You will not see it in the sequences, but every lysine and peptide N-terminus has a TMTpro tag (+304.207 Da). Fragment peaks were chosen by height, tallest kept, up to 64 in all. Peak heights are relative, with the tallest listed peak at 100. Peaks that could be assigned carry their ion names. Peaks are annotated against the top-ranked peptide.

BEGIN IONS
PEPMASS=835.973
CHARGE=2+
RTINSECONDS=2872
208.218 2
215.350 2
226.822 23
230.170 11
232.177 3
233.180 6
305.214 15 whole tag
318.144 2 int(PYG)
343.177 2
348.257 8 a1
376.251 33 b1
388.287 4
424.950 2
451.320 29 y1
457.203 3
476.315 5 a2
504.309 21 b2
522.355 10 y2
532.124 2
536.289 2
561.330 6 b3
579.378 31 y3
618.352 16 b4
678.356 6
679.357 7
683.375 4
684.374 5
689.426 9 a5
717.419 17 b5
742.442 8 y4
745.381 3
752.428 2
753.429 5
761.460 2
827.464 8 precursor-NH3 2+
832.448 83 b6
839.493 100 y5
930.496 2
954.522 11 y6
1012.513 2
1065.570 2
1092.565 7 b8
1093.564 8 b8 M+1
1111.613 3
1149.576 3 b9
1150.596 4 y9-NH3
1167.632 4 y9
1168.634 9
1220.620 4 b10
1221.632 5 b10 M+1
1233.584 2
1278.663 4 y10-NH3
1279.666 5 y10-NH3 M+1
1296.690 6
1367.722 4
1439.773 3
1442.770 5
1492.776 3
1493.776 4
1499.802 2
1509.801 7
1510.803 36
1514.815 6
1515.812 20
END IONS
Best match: AQGGVDPYGAK
Certainty: high
Modified residues: only the fixed ones | Calculated mass: 1669.9285 Da | Backbone bonds with an ion: 10 of 10 | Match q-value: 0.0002 | Species: Bdellovibrio bacteriovorus | Order not shown by the fragments: none

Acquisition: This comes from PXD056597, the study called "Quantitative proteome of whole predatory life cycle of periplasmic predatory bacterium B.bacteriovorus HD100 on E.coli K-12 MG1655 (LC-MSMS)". Sampled organism(s): Bdellovibrio bacteriovorus HD100. The sample: strain: HD100 and K-12 MG1655; material: cell pellet; genotype: wild type; medium: Ca/HEPES buffer. Digestion: trypsin. Recorded on Orbitrap Fusion Lumos.